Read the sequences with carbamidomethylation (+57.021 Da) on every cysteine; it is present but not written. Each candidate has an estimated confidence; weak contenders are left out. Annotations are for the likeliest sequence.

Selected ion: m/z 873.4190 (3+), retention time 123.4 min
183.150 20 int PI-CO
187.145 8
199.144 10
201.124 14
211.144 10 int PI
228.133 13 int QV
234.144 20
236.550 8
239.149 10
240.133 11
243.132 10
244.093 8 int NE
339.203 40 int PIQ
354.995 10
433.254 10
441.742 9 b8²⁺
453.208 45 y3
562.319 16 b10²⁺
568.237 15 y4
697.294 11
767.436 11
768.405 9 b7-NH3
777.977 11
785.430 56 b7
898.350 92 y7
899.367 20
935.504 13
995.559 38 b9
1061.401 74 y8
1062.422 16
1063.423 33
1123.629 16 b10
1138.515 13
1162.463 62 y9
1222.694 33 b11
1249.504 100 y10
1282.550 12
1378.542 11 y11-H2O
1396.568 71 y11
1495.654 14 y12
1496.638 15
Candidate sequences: {"KIHFSTAPIQVFSTYSNEDYDR": "very high, 99%"}
Error: -3.7 ppm; Bonds covered: 11 of 21; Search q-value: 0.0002; Protein: Neurabin-2 (Ppp1r9b, Q6R891); Taxon: Mus musculus; Measured neutral mass: 2617.235 Da

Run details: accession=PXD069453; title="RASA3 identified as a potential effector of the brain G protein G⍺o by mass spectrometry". The sample analysed here came from Mus musculus. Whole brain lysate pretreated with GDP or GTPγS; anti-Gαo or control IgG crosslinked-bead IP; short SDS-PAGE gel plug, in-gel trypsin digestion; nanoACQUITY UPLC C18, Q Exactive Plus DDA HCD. The sample: material: whole brain lysate immunoprecipitate; treatment: anti-Gαo IP, GTPγS; dose: 100 µM nucleotide; extract: gel plug in-gel tryptic digest. Peptides were generated by digestion with trypsin. Fragmentation: HCD; instrument: Q Exactive Plus.